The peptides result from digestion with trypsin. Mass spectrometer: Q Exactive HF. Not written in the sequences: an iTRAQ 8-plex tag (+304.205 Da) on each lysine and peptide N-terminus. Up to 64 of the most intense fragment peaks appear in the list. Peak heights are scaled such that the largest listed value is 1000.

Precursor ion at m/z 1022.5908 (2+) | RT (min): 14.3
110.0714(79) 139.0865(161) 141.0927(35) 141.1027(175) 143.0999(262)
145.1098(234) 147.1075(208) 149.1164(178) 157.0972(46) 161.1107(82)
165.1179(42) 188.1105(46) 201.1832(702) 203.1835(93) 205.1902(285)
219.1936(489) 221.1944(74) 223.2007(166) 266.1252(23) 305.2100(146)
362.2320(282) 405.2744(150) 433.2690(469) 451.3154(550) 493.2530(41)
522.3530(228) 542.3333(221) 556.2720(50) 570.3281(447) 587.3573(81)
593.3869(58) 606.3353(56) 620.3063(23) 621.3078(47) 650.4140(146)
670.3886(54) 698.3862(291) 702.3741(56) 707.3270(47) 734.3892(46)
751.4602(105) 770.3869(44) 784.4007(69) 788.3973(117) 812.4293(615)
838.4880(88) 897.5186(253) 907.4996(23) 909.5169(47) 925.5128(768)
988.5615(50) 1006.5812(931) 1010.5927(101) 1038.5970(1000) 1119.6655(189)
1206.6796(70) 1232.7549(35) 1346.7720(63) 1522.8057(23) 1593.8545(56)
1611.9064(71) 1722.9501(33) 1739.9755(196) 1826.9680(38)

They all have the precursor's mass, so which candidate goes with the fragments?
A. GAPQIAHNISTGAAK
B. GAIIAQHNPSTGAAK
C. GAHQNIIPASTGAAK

Candidate C: GAHQNIIPASTGAAK. Counting the matched b and y ions gives 12 for A, 12 for B and 22 for C.

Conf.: 0.99
Ion assignments:
ion	m/z
y1	451.3154
y2	522.3530
y3	593.3869
y4	650.4140
y5	751.4602
y6	838.4880
y7	909.5169
y8	1006.5812
y9	1119.6655
y10	1232.7549
y11	1346.7720
y13	1611.9064
b1	362.2320
b2	433.2690
b3	570.3281
b4	698.3862
b5	812.4293
b6	925.5128
b7	1038.5970
b9	1206.6796
b13	1522.8057
b14	1593.8545
y8-H2O	988.5615
b6-H2O	907.4996
a2	405.2744
a3	542.3333
a4	670.3886
a6	897.5186
int(HQ)	266.1252
int(HQNI)	493.2530
H immonium	110.0714
intact tag	305.2100